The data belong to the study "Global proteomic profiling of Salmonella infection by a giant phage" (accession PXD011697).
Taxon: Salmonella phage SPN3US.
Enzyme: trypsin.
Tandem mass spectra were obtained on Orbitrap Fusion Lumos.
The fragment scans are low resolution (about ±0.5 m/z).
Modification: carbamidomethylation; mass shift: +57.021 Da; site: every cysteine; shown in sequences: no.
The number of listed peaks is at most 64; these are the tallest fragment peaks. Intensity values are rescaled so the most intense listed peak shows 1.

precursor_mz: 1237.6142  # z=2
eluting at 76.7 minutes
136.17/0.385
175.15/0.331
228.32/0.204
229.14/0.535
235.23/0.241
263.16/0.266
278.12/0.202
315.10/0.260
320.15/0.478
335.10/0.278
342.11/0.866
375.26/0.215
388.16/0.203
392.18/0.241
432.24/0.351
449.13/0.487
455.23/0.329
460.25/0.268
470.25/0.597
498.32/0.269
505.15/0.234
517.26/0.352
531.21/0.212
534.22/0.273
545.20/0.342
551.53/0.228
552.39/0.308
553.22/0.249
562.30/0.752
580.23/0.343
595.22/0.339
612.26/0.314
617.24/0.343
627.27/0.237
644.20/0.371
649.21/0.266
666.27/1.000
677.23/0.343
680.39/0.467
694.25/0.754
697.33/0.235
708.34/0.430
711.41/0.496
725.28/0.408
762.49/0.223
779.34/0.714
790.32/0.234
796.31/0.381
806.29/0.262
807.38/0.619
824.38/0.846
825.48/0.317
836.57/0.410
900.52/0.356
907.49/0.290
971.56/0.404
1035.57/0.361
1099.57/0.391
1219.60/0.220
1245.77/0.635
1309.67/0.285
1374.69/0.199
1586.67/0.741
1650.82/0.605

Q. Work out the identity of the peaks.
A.
- 136.17: imm Y
- 175.15: y1
- 235.23: a2
- 263.16: b2
- 320.15: b3
- 455.23: a4
- 470.25: y4
- 580.23: b5-NH3
- 617.24: y5
- 694.25: b6-NH3
- 711.41: b6
- 806.29: b7-H2O
- 807.38: b7-NH3
- 824.38: b7
- 825.48: b7 isotope
- 900.52: y8
- 971.56: y9
- 1099.57: y10
- 1309.67: y12
- 1650.82: y15

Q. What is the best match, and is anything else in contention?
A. VYGYNNIPDEPIQAGLIM[Oxidation]GTHR, 99%

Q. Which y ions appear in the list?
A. y1, y4, y5, y8, y9, y10, y12 and y15.

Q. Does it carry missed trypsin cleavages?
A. Missed cleavages: none.

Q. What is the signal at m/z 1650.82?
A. m/z 1650.82 = y15; the last 15 residues (PDEPIQAGLIMGTHR), charge 1+.

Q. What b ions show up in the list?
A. b2, b3, b6 and b7.